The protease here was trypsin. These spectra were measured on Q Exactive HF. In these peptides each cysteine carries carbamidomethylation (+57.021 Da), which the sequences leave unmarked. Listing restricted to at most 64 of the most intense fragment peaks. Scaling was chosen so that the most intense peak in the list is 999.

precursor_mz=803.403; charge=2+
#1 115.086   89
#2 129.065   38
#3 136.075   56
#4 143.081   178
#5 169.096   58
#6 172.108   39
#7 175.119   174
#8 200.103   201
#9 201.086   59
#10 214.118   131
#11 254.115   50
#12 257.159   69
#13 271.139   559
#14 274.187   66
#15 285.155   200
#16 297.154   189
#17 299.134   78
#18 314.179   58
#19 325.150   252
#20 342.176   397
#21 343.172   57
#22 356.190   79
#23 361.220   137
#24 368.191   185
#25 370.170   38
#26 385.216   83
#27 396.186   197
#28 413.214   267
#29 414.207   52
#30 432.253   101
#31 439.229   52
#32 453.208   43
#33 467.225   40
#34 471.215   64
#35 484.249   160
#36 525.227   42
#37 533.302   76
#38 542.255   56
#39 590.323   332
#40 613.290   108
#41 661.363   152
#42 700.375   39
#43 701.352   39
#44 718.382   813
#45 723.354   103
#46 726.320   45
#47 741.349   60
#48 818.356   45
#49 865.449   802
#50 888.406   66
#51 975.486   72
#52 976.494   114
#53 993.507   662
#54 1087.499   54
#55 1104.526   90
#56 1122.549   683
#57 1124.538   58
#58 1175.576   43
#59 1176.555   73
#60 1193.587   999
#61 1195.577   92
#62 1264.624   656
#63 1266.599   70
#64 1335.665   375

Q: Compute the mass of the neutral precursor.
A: 1604.791 Da. Working: subtract the proton mass 1.00728 from the m/z, then multiply by 2.

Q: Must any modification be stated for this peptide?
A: None.

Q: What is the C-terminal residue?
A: R, that is, arginine.

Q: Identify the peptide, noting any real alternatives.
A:
#1 AAQAAAEQFGAGTASVR: 99%

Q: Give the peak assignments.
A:
* 175.119 = y1
* 274.187 = y2
* 361.220 = y3
* 432.253 = y4
* 533.302 = y5
* 590.323 = y6
* 661.363 = y7
* 718.382 = y8
* 865.449 = y9
* 993.507 = y10
* 1122.549 = y11
* 1193.587 = y12
* 1264.624 = y13
* 1335.665 = y14
* 143.081 = b2
* 271.139 = b3
* 342.176 = b4
* 413.214 = b5
* 484.249 = b6
* 613.290 = b7
* 741.349 = b8
* 257.159 = y2-NH3
* 700.375 = y8-H2O
* 701.352 = y8-NH3
* 1175.576 = y12-H2O
* 1176.555 = y12-NH3
* 254.115 = b3-NH3
* 325.150 = b4-NH3
* 396.186 = b5-NH3
* 467.225 = b6-NH3
* 115.086 = a2
* 314.179 = a4
* 385.216 = a5
* 129.065 = int(GA)
* 172.108 = int(AQ-CO)
* 200.103 = int(AQ)
* 201.086 = int(AE)
* 214.118 = int(AAA)

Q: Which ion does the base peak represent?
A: It is y12 at m/z 1193.587: the last 12 residues (AEQFGAGTASVR), charge 1+.